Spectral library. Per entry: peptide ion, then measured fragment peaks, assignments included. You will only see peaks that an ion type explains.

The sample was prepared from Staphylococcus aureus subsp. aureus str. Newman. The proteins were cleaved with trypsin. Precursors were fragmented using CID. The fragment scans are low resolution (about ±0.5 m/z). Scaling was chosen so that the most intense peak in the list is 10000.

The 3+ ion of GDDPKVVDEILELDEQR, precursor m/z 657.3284
1068.52,7944 <b10>
955.53,5356 <b9>
902.55,4744 <y7>
898.36,4133 <b16(2+)>
841.97,1558 <y14(2+)>
789.43,10000 <y6>
769.88,4629 <b14(2+)>
712.37,6699 <b13(2+)>
591.33,5303 <b11(2+)>
547.25,8667 <y4>
534.81,3711 <b10(2+)>
530.30,1876 <y4-NH3>
478.29,1263 <b9(2+)>
432.36,2306 <y3>
303.19,2098 <y2>
Conf.: near certain

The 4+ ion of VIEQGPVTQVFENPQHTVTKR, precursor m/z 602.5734
969.79,1161 <y17(2+)>
952.68,865 <b9 or b17(2+)>
843.31,1632 <y14(2+)>
792.54,1339 <y13(2+)>
741.44,235 <y6>
732.64,5728 <y19(3+)>
728.68,3838 <y12(2+)>
726.60,10000 <y19-H2O(3+)>
724.68,282 <b7 isotope>
723.50,1147 <b7>
689.64,2153 <y18(3+)>
683.71,1914 <y18-H2O(3+) or y18-NH3(3+)>
679.06,7593 <y11(2+)>
646.95,3086 <y17(3+)>
627.81,1118 <y16(3+)>
562.34,1016 <y14(3+)>
541.11,893 <y9(2+)>
453.17,935 <y11(3+) or b4-NH3>
213.13,555 <b2>
185.21,524 <a2>
Conf.: near certain

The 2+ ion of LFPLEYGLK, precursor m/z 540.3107
819.54,8760 <y7>
722.52,210 <y6>
609.50,239 <y5>
531.08,1488 <p-H2O(2+)>
480.47,465 <y4>
471.50,269 <b4>
463.40,278 <y4-NH3>
410.31,10000 <y7(2+)>
261.12,1379 <b2>
233.15,1499 <a2>
Conf.: near certain

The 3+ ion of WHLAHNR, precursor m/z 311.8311
497.28,928 <y4>
426.20,660 <y3>
374.22,10000 <y6(2+)>
324.15,770 <b2>
323.24,690 <b5(2+)>
289.18,3158 <y2>
110.13,657 <imm. H>
Conf.: near certain

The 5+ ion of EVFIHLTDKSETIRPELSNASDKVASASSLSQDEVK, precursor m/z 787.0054
1038.97,5211 <b29(3+)>
992.56,2298 <y9>
888.44,1031 <y8-NH3>
818.34,3813 <y7>
706.46,3562 <y6 isotope>
705.43,10000 <y6>
618.49,2927 <y5>
490.35,1249 <y4>
Conf.: near certain